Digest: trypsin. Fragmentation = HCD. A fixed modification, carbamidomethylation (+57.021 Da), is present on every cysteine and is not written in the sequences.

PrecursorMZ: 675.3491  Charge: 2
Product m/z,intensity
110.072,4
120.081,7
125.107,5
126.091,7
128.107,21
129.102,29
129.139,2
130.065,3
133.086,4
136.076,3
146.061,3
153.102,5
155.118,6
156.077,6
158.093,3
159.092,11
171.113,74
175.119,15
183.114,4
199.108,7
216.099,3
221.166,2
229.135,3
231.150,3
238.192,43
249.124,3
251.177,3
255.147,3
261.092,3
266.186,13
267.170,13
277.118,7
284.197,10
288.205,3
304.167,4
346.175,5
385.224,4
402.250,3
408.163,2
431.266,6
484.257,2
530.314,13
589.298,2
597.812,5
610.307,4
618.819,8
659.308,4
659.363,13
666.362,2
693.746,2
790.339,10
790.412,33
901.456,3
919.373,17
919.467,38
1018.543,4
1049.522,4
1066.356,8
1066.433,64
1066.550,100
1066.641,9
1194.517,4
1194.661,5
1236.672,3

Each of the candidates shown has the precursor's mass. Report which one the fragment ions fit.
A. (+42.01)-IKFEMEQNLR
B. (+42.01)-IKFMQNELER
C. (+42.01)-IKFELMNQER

Best fit: A

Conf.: very high, 99%
Annotation:
128.107 a1
175.119 y1
267.170 b2-17
530.314 y4
266.186 b2-18
284.197 b2
120.081 immonium F
431.266 b3
597.812 y9(2+)
346.175 b5(2+)
385.224 y3-17
288.205 y2
158.093 y1-17
402.250 y3
589.298 y9-17(2+)